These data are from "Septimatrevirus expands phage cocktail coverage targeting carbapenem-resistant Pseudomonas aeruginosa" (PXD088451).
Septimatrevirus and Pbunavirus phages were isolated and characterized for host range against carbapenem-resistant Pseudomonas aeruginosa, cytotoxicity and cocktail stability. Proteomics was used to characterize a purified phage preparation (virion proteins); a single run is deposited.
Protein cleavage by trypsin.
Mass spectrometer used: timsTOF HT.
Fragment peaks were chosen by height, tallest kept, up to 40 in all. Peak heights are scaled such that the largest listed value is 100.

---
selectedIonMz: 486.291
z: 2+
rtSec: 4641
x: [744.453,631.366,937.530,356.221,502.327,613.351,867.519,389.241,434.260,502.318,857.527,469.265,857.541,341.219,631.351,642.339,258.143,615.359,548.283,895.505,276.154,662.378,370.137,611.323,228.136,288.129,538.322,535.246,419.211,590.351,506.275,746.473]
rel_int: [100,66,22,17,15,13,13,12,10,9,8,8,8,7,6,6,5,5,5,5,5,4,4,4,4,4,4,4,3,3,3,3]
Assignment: NLLELIEK, 0.99
Mods: none
Theoretical neutral mass: 970.5699 Da
Intensity explained: 65%
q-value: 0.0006
Neutral mass: 970.567 Da
Fragment assignments:
m/z 276.15: y2
m/z 389.24: y3
m/z 502.33: y4
m/z 631.37: y5
m/z 744.45: y6
m/z 857.54: y7
m/z 228.14: b2
m/z 341.22: b3
m/z 258.14: y2-H2O
m/z 613.35: y5-H2O
m/z 356.22: internal-LLE